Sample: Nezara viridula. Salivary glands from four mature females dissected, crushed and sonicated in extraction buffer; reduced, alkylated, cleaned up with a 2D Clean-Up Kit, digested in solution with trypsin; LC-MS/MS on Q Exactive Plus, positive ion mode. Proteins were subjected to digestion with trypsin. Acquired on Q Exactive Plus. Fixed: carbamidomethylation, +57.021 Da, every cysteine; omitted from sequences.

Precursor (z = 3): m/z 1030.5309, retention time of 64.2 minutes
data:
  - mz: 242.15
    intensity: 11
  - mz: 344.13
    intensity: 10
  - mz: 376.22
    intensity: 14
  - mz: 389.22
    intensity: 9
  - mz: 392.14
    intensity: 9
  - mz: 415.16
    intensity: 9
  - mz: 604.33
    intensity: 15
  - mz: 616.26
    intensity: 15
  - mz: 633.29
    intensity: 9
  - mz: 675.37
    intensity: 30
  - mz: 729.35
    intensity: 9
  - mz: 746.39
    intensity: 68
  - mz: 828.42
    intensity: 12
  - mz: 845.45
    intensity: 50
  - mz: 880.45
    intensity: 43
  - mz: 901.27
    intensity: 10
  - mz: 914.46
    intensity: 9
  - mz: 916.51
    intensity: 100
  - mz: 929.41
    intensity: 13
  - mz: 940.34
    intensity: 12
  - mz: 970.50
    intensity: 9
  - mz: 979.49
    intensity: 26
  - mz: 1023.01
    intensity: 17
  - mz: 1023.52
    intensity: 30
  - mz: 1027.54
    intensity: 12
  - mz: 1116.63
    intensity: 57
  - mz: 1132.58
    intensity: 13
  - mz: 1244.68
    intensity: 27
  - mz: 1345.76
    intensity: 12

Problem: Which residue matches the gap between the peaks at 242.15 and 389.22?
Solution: The separation is 147.07, consistent with phenylalanine (F) at residue mass 147.07.

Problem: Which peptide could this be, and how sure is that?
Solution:
  QLFEDLVSLSPTPMDATQSIAVAAVEASAK (99%)

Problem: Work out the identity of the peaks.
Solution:
ion	m/z
y10+	916.51
y8+	746.39
y12+	1116.63
b7+	845.45
y18++	880.45
y7+	675.37
y21++ isotope	1023.52
y13+	1244.68
y20++	979.49
y21++	1023.01
y6+	604.33
b5-NH3+	616.26
y4+	376.22
b10+	1132.58
b9-H2O+	1027.54
b7-NH3+	828.42
y14+	1345.76
b2+	242.15
internal-PMD	344.13
y20-H2O++	970.50
b8-H2O+	914.46
b6-NH3+	729.35
b5+	633.29
b3+	389.22
internal-PMDA	415.16